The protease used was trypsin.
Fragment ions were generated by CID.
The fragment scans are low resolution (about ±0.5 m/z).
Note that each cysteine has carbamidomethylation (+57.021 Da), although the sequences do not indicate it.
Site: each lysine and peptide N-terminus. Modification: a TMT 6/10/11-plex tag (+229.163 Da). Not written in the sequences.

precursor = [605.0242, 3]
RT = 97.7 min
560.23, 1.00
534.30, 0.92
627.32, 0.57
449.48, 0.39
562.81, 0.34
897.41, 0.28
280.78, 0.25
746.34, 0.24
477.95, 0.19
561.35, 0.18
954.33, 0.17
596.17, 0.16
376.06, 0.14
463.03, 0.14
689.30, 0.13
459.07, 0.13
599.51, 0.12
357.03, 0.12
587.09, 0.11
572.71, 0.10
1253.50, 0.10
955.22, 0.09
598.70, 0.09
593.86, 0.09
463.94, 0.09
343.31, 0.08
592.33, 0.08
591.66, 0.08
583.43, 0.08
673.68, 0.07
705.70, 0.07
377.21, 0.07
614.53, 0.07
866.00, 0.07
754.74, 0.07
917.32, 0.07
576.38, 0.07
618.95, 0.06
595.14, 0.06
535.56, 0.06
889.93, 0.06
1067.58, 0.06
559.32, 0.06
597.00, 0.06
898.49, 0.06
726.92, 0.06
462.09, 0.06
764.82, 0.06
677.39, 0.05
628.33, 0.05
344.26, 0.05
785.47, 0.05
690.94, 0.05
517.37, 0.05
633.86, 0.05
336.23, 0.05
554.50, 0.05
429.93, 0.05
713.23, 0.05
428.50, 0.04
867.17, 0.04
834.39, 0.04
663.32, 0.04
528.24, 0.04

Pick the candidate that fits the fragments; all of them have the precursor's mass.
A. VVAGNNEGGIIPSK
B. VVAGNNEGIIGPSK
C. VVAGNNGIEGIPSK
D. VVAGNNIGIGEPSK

Result: D, VVAGNNIGIGEPSK. Ion matches (b and y): 8 for A, 7 for B, 10 for C and 14 for D.

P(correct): 0.99
Fragment annotation: 280.78 -> y3^2, 376.06 -> y1, 449.48 -> b7^2, 459.07 -> y7^2, 463.03 -> y2, 477.95 -> b8^2, 534.30 -> b9^2, 560.23 -> y3, 561.35 -> y3 isotope, 562.81 -> b10^2, 572.71 -> y9^2, 627.32 -> b11^2, 689.30 -> y4, 746.34 -> y5, 897.41 -> b7, 898.49 -> b7 isotope, 954.33 -> b8, 955.22 -> b8 isotope, 1067.58 -> b9, 1253.50 -> b11